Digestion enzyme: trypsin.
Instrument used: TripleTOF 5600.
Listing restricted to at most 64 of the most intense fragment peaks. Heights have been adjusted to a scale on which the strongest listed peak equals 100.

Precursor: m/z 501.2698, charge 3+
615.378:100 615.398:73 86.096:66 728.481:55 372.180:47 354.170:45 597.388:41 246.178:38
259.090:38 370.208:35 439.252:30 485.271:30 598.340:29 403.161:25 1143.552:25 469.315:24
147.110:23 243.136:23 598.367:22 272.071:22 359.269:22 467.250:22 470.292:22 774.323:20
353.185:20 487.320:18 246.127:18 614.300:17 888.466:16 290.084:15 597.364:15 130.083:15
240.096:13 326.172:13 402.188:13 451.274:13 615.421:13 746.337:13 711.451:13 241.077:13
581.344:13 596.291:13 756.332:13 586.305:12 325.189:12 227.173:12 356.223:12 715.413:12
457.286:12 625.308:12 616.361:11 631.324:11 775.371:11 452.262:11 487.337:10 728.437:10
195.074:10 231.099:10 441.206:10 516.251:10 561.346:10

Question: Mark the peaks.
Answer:
  147.110 y1 +K
  246.178 y2 +V
  359.269 y3 +L
  487.320 y4 +Q
  615.378 y5 +Q
  728.481 y6 +I
  259.090 b2 +EE
  372.180 b3 +L
  614.300 b5 +LE
  774.323 b6 +C[+57.0215]
  1143.552 b9 +IQQ
  130.083 y1-NH3
  470.292 y4-NH3
  598.367 y5-NH3
  711.451 y6-NH3
  356.223 y6-NH3++
  241.077 b2-H2O
  354.170 b3-H2O
  467.250 b4-H2O
  596.291 b5-H2O
  756.332 b6-H2O
  231.099 a2
  586.305 a5
  746.337 a6
  227.173 internal LL
  370.208 internal IQQ
  403.161 internal LEC[+57.0215]
  86.096 immonium L/I

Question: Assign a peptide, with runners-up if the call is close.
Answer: EELLEC[+57.0215]IQQLVK
Posterior probability: 0.99
Next best: none close

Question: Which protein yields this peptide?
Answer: Branched-chain-amino-acid aminotransferase, cytosolic (BCAT1, P54687), residues 135 to 146.